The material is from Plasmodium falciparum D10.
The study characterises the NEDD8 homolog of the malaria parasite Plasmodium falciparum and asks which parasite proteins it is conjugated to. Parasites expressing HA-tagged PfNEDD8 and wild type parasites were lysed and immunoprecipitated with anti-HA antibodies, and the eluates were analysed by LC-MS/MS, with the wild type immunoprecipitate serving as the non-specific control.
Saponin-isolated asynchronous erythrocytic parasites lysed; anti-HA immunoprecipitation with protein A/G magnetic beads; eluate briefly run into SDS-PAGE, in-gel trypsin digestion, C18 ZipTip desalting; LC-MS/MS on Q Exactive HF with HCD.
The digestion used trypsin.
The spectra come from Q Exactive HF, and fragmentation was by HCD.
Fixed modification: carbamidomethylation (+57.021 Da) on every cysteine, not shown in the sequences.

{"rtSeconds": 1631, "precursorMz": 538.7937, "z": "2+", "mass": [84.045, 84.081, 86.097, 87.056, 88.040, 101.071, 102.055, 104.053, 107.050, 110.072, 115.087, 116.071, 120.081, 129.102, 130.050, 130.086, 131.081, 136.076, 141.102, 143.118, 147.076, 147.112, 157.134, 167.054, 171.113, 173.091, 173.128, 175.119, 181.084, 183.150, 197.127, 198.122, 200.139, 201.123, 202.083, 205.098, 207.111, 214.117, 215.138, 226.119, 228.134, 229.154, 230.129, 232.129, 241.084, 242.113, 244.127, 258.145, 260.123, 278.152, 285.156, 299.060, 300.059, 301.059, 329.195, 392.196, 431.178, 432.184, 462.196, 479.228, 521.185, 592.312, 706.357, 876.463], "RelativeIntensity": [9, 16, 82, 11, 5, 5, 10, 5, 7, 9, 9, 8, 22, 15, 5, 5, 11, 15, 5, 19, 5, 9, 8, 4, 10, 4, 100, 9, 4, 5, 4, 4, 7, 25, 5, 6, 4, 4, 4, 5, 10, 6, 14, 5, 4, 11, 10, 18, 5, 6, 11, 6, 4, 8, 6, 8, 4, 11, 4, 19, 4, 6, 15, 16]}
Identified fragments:
- 147.112: y1
- 278.152: y2
- 392.196: y3
- 479.228: y4
- 592.312: y5
- 706.357: y6
- 876.463: y8
- 201.123: b2
- 258.145: b3
- 129.102: y1-H2O
- 130.086: y1-NH3
- 462.196: y4-NH3
- 173.128: a2
- 143.118: LG-CO internal
- 171.113: LG internal
- 200.139: IN-CO internal
- 202.083: SN internal
- 228.134: IN internal
- 285.156: GIN internal
- 84.081: Imm-K-NH3
- 86.097: Imm-L/I
- 87.056: Imm-N
- 104.053: Imm-M
Rank 1: SLGINISNMK
Chance of being right: 99%
Also possible: -
PTMs: none
Elemental formula: C45H81N13O15S
Mass error: +3.0 ppm
Matched intensity: 59%
Cleavages seen: 8 of 9
From protein: 40S ribosomal protein S17, putative (PF3D7_1242700, Q8I502)
Residues: 108-117
Precursor neutral mass: 1075.573 Da
Order taken from the database: S1-L2